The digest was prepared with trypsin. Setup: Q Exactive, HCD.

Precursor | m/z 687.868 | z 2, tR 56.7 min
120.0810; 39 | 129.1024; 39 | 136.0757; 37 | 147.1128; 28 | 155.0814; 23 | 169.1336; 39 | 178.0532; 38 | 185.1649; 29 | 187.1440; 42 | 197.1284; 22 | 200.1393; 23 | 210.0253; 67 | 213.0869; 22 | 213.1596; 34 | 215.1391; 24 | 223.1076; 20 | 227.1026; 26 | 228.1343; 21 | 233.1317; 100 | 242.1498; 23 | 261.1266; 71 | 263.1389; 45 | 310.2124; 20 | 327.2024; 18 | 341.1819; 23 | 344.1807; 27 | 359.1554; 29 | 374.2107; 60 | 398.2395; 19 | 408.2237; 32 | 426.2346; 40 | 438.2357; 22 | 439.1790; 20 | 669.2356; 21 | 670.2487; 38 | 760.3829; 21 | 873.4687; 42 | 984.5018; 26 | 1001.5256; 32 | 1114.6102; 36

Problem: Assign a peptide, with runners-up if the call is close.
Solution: M[Oxidation]LLQLQEDLQK
How sure: secure

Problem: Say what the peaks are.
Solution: {"129.1024": "y1-H2O", "147.1128": "y1", "197.1284": "b2-CH4SO", "233.1317": "a2", "261.1266": "b2", "310.2124": "b3-CH4SO", "374.2107": "b3", "760.3829": "y6", "873.4687": "y7", "984.5018": "y8-NH3", "1001.5256": "y8", "1114.6102": "y9"}